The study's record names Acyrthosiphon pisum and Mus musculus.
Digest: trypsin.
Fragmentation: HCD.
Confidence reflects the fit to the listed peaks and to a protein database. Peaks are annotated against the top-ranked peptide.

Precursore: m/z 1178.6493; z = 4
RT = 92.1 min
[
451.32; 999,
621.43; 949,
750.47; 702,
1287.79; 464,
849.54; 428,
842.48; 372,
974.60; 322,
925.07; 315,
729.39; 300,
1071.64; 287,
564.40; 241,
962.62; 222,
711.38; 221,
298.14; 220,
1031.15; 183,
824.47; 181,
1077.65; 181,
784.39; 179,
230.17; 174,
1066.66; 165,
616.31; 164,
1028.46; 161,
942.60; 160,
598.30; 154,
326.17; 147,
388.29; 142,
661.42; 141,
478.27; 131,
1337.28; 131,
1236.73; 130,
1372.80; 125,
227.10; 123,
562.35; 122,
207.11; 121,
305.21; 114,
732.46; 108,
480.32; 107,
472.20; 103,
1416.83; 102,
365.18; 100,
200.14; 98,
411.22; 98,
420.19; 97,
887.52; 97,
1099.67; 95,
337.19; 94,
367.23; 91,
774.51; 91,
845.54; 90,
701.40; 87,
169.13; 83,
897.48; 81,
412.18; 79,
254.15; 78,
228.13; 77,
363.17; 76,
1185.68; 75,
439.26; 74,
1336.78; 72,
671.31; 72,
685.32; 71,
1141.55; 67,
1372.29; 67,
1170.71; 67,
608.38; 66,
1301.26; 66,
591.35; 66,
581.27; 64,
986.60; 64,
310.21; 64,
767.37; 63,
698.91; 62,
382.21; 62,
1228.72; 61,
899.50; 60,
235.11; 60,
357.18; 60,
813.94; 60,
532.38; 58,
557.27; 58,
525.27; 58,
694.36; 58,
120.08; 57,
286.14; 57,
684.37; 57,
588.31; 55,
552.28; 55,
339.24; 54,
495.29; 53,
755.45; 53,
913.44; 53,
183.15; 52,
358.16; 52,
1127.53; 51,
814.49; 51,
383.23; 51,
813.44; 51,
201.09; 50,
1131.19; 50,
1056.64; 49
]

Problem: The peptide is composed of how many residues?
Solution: Peptide length = 40 residues.

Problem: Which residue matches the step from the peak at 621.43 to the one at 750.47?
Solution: That is a gap of 129.04, so it matches glutamate (E) (residue mass 129.04).

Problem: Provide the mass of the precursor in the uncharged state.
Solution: Result 4710.568 Da; calc: (m/z − 1.00728) × 4.

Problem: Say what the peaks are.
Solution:
451.32	y1 +K[TMTpro]
564.40	y2 +I
621.43	y3 +G
750.47	y4 +E
849.54	y5 +V
962.62	y6 +I
1077.65	y7 +D
1287.79	y9 +PI
1416.83	y10 +E
925.07	y11^2 +K[TMTpro]
974.60	y12^2 +V
1031.15	y13^2 +I
1066.66	y14^2 +A
1131.19	y15^2 +E
1236.73	y17^2 +NP
1301.26	y18^2 +E
1336.78	y19^2 +A
1372.29	y20^2 +A
235.11	b2 +SF
363.17	b3 +Q
420.19	b4 +G
616.31	b6 +PV
729.39	b7 +L
842.48	b8 +I
899.50	b9 +G
732.46	y4-18
1170.71	y16-18^2
598.30	b6-18
711.38	b7-18
824.47	b8-18
207.11	a2
588.31	a6
701.40	a7
814.49	a8
200.14	NI-28 internal
201.09	AE internal
227.10	PE internal
228.13	NI internal
254.15	GPV internal
286.14	DVA internal
298.14	PEA internal
310.21	PVL internal
326.17	PID internal
357.18	NIE internal
358.16	IED internal
367.23	GPVL internal
382.21	QGPV internal
411.22	PEAI internal
412.18	AENP internal
439.26	PIDI internal
472.20	NIED internal
480.32	PVLIG internal
532.38	VK[TMTpro] internal
562.35	K[TMTpro]E internal
661.42	VK[TMTpro]E internal
774.51	IVK[TMTpro]E internal
942.60	PEAIVK[TMTpro] internal
120.08	immonium F
305.21	intact tag
1337.28	y19^2 isotope
1372.80	y20^2 isotope

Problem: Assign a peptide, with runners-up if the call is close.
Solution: SFQGPVLIGSAQGGVNIEDVAAENPEAIVK[TMTpro]EPIDIVEGIK[TMTpro]
Certainty: 99%